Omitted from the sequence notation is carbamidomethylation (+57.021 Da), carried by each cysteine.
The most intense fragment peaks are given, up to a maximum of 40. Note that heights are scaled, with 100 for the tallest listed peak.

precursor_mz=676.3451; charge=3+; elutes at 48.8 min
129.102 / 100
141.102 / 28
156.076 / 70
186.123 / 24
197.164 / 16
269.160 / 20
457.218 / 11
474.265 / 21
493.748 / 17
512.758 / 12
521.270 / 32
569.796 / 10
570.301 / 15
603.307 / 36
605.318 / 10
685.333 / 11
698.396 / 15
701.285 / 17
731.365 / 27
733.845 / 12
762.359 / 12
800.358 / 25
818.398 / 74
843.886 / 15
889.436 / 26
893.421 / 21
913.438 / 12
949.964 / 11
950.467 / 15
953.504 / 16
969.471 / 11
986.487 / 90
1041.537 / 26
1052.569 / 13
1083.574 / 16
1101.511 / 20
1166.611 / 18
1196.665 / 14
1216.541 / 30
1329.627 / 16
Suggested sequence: KIVYGHLDDPASQEIERG, 0.99
Precursor error: +0.7 ppm | Protein: Aconitate hydratase, mitochondrial (ACO2, Q99798) | Taxon: Homo sapiens | Measured neutral mass: 2026.013 Da | Stretches of unproven order: I15-G18
Fragment ions:
129.102 / 100 = unassigned
141.102 / 28 = unassigned
156.076 / 70 = unassigned
186.123 / 24 = unassigned
197.164 / 16 = unassigned
269.160 / 20 = unassigned
457.218 / 11 = internal VYGH
474.265 / 21 = y4
493.748 / 17 = y9^2
512.758 / 12 = b9-NH3^2
521.270 / 32 = b9^2
569.796 / 10 = b10^2
570.301 / 15 = unassigned
603.307 / 36 = y5
605.318 / 10 = b11^2
685.333 / 11 = unassigned
698.396 / 15 = b6
701.285 / 17 = unassigned
731.365 / 27 = y6
733.845 / 12 = y13^2
762.359 / 12 = y14^2
800.358 / 25 = unassigned
818.398 / 74 = y7
843.886 / 15 = y15^2
889.436 / 26 = y8
893.421 / 21 = y16^2
913.438 / 12 = unassigned
949.964 / 11 = y17^2
950.467 / 15 = y17^2 iso1
953.504 / 16 = unassigned
969.471 / 11 = unassigned
986.487 / 90 = y9
1041.537 / 26 = b9
1052.569 / 13 = unassigned
1083.574 / 16 = unassigned
1101.511 / 20 = y10
1166.611 / 18 = unassigned
1196.665 / 14 = unassigned
1216.541 / 30 = y11
1329.627 / 16 = y12

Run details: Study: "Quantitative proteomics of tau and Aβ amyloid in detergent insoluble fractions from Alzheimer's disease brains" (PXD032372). The sample was taken from Homo sapiens. Recorded for this sample: material: frontal cortex; clinical group: Alzheimer's disease. Digestion protease: Lys-N. MS/MS on Orbitrap Eclipse, fragmentation by HCD.